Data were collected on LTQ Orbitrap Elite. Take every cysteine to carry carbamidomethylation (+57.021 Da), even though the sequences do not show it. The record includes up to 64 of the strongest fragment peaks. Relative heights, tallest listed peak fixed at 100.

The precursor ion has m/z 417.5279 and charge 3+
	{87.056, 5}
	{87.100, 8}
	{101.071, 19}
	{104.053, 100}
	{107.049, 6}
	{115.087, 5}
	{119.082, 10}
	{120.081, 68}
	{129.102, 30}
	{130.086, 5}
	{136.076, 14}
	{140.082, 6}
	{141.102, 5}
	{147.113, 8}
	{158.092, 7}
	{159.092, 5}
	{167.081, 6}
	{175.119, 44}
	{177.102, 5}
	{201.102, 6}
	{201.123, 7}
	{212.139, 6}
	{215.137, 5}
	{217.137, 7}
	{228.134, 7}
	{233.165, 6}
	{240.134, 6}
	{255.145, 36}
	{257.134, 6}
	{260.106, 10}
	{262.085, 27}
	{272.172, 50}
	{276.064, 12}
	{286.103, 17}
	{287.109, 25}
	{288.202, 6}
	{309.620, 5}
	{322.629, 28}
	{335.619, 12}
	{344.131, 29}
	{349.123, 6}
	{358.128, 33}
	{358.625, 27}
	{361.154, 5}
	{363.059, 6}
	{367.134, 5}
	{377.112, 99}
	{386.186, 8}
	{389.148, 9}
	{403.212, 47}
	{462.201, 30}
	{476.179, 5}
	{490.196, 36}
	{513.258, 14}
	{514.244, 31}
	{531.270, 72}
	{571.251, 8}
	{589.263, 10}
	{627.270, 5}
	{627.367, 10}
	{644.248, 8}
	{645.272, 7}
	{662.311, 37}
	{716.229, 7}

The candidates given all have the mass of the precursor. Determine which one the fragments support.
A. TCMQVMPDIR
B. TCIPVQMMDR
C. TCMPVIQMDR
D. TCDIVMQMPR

Final answer: D, TCDIVMQMPR. Count the b and y ions that match: 3 for A, 2 for B, 5 for C and 9 for D.

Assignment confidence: confident, 99%
Interpreted peaks: 101.07 -> imm Q | 104.05 -> imm M | 158.09 -> y1-NH3 | 175.12 -> y1 | 255.15 -> y2-NH3 | 260.11 -> internal MQ | 262.09 -> b2 | 272.17 -> y2 | 276.06 -> internal CD | 377.11 -> b3 | 386.19 -> y3-NH3 | 389.15 -> internal CDI | 403.21 -> y3 | 462.20 -> a4 | 490.20 -> b4 | 513.26 -> y4-H2O | 514.24 -> y4-NH3 | 531.27 -> y4 | 571.25 -> b5-H2O | 589.26 -> b5 | 662.31 -> y5